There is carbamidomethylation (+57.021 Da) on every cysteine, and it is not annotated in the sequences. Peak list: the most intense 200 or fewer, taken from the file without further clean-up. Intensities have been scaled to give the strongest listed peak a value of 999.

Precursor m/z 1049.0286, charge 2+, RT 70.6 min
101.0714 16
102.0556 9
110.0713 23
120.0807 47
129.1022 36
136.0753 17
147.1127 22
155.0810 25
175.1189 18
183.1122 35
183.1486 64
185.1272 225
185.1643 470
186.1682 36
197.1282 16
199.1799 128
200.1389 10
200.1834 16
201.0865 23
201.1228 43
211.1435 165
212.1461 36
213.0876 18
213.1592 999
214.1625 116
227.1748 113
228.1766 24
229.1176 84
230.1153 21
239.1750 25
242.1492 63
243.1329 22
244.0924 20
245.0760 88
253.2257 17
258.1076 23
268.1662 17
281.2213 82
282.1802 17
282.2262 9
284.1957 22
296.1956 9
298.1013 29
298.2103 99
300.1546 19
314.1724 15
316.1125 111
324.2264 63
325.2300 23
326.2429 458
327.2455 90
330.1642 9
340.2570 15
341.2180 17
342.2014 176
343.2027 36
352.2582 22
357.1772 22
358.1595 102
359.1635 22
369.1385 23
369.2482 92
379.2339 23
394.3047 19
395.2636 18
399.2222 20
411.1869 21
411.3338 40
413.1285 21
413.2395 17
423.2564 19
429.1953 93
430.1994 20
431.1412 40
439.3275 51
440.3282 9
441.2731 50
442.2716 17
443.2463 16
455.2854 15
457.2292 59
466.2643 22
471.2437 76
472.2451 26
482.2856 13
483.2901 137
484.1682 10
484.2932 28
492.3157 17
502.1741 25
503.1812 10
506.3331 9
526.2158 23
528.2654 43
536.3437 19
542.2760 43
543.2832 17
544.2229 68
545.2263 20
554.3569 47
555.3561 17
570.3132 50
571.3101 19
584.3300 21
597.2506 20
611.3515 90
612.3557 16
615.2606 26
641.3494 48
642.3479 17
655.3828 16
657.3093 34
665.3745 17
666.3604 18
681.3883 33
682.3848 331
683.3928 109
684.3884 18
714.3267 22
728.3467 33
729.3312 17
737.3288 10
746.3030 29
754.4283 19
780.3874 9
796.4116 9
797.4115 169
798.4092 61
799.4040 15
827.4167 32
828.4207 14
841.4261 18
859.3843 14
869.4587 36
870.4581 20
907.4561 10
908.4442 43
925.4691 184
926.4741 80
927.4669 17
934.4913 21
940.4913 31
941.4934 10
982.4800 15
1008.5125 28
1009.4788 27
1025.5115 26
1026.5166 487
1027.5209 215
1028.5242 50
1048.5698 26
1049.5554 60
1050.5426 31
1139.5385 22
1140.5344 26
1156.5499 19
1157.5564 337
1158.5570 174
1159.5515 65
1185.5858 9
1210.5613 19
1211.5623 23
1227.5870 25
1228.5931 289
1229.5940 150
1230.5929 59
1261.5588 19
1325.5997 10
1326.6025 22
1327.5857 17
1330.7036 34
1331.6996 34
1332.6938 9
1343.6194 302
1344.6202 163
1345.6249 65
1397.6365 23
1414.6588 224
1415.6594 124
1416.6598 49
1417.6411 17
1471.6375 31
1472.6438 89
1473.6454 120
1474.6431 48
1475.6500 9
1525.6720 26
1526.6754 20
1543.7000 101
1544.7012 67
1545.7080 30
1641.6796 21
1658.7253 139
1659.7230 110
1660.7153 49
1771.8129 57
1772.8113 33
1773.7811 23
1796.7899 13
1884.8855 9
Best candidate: LVILDEADAMTQDAQNALR[+10.0083] (confidence 0.99)
Modified residues: a heavy SILAC label on R19 | Elemental formula: C81[13C]6H147N21[15N]4O32S | Calculated mass: 2096.0447 Da | Precursor mass error: -1.0 ppm | Intensity explained: 74% | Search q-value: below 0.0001 | Species: Homo sapiens
Matched peaks: y1 (185.1272) | y2 (298.2103) | y3 (369.2482) | y4 (483.2901) | y5 (611.3515) | y6 (682.3848) | y7 (797.4115) | y8 (925.4691) | y9 (1026.5166) | y10 (1157.5564) | y11 (1228.5931) | y12 (1343.6194) | y13 (1414.6588) | y14 (1543.7000) | y15 (1658.7253) | y16 (1771.8129) | y17 (1884.8855) | b2 (213.1592) | b3 (326.2429) | b4 (439.3275) | b5 (554.3569) | b7 (754.4283) | b8 (869.4587) | b9 (940.4913) | y4-NH3 (466.2643) | y7-NH3 (780.3874) | y8-H2O (907.4561) | y8-NH3 (908.4442) | y9-H2O (1008.5125) | y10-H2O (1139.5385) | y10-NH3 (1140.5344) | y11-NH3 (1211.5623) | y12-H2O (1325.5997) | y12-NH3 (1326.6025) | b5-H2O (536.3437) | a2 (185.1643) | a4 (411.3338) | IL-CO internal (199.1799) | EA internal (201.0865) | LD-CO internal (201.1228) | IL internal (227.1748) | LD internal (229.1176) | QD internal (244.0924) | DE internal (245.0760) | ADA internal (258.1076) | DEA-H2O internal (298.1013) | DEA internal (316.1125) | ILD internal (342.2014) | LDE internal (358.1595) | LDEA internal (429.1953) | DEAD internal (431.1412) | ILDE internal (471.2437) | immonium Q (101.0714) | immonium E (102.0556) | a2 isotope (186.1682) | IL-CO internal isotope (200.1834) | b2 isotope (214.1625) | IL internal isotope (228.1766) | b3 isotope (327.2455) | ILD internal isotope (343.2027) | LDE internal isotope (359.1635) | LDEA internal isotope (430.1994) | b4 isotope (440.3282) | ILDE internal isotope (472.2451) | y4 isotope (484.2932) | b5 isotope (555.3561) | y5 isotope (612.3557) | y6 isotope (683.3928) | y7 isotope (798.4092) | b8 isotope (870.4581) | y8 isotope (926.4741) | b9 isotope (941.4934) | y9 isotope (1027.5209) | y9 2nd isotope (1028.5242) | y10 isotope (1158.5570) | y10 2nd isotope (1159.5515) | y11 isotope (1229.5940) | y11 2nd isotope (1230.5929) | y12 isotope (1344.6202) | y12 2nd isotope (1345.6249) | y13 isotope (1415.6594) | y13 2nd isotope (1416.6598) | y14 isotope (1544.7012) | y14 2nd isotope (1545.7080) | y15 isotope (1659.7230) | y15 2nd isotope (1660.7153) | y16 isotope (1772.8113)

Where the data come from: Origin (species): Homo sapiens. Experimental condition: strain: HEK293T; material: nuclear extract pull-down; extract: mononucleosome pull-down, in-gel digest; bait: H2AK119ub1 mononucleosome and unmodified H2A mononucleosome mixed. Proteolysis: trypsin. Note that the data were acquired on Q Exactive with HCD fragmentation.